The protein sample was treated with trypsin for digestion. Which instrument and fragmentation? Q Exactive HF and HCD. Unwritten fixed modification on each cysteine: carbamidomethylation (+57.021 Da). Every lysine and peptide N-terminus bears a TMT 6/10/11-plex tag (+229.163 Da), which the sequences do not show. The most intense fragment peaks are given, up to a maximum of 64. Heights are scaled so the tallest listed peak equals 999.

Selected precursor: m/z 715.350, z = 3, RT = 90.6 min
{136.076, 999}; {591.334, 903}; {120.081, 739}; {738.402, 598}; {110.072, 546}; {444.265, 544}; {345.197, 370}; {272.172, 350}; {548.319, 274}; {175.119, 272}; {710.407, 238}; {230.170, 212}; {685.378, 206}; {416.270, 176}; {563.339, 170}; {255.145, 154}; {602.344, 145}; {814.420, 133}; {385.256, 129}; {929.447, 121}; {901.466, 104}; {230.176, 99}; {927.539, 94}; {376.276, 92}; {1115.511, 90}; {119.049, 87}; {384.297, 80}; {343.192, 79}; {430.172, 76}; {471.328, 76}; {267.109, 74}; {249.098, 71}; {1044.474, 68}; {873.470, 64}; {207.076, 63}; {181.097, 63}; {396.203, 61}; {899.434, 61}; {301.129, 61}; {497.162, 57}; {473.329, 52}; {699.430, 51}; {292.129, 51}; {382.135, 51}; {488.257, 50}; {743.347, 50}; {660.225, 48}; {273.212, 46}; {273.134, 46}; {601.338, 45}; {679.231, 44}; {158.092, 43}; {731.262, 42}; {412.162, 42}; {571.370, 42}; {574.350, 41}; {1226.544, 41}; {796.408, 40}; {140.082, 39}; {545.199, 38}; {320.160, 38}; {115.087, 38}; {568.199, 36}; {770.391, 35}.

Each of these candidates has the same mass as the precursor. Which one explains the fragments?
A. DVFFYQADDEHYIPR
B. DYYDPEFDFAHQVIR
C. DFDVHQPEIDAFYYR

Option A, DVFFYQADDEHYIPR.

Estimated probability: 0.99
Fragment annotation:
mz,ion
175.119,y1
272.172,y2
385.256,y3
548.319,y4
685.378,y5
343.192,y5^2
814.420,y6
929.447,y7
1044.474,y8
1115.511,y9
345.197,b1
444.265,b2
591.334,b3
738.402,b4
901.466,b5
158.092,y1-17
255.145,y2-17
796.408,y6-18
1226.544,y10-17
416.270,a2
563.339,a3
710.407,a4
873.470,a5
249.098,internal EH-18
267.109,internal EH
273.134,internal HY-28
292.129,internal YQ
301.129,internal HY
382.135,internal DEH
412.162,internal EHY-18
430.172,internal EHY
497.162,internal DDEH
545.199,internal DEHY
110.072,imm H
120.081,imm F
136.076,imm Y
230.170,tag ion